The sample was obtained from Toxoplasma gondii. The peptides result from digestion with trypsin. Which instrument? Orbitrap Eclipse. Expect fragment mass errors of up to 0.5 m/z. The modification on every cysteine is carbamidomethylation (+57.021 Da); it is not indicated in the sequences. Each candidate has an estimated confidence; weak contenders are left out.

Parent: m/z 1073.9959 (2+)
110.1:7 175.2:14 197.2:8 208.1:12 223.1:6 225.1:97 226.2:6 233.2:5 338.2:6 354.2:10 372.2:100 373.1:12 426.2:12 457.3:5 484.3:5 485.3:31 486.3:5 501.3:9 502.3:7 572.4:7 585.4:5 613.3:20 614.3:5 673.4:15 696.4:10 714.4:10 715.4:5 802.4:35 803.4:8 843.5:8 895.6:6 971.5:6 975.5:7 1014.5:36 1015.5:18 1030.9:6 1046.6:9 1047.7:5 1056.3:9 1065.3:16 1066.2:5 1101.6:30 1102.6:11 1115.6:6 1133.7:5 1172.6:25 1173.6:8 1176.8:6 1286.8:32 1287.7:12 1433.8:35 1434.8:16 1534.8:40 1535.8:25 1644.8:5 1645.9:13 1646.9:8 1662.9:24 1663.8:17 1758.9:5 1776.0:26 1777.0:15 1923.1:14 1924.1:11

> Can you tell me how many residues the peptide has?
18 residues.

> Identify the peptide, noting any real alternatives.
1. SHFLQTFNASPDETAYYR (prob. 99%)

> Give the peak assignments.
110.1 -> immonium H; 175.2 -> y1; 197.2 -> a2; 225.1 -> b2; 338.2 -> y2; 354.2 -> b3-H2O; 372.2 -> b3; 373.1 -> b3 isotope; 457.3 -> a4; 484.3 -> y3-NH3; 485.3 -> b4; 486.3 -> b4 isotope; 501.3 -> y3; 572.4 -> y4; 585.4 -> a5; 613.3 -> b5; 614.3 -> b5 isotope; 673.4 -> y5; 696.4 -> b6-H2O; 714.4 -> b6; 715.4 -> b6 isotope; 802.4 -> y6; 803.4 -> y6 isotope; 843.5 -> b7-H2O; 975.5 -> b8; 1014.5 -> y8; 1015.5 -> y8 isotope; 1046.6 -> b9; 1047.7 -> b9 isotope; 1065.3 -> p-H2O(2+); 1101.6 -> y9; 1102.6 -> y9 isotope; 1115.6 -> b10-H2O; 1133.7 -> b10; 1172.6 -> y10; 1173.6 -> y10 isotope; 1286.8 -> y11; 1287.7 -> y11 isotope; 1433.8 -> y12; 1434.8 -> y12 isotope; 1534.8 -> y13; 1535.8 -> y13 isotope; 1644.8 -> y14-H2O; 1662.9 -> y14; 1663.8 -> y14 isotope; 1758.9 -> y15-NH3; 1776.0 -> y15; 1777.0 -> y15 isotope; 1923.1 -> y16; 1924.1 -> y16 isotope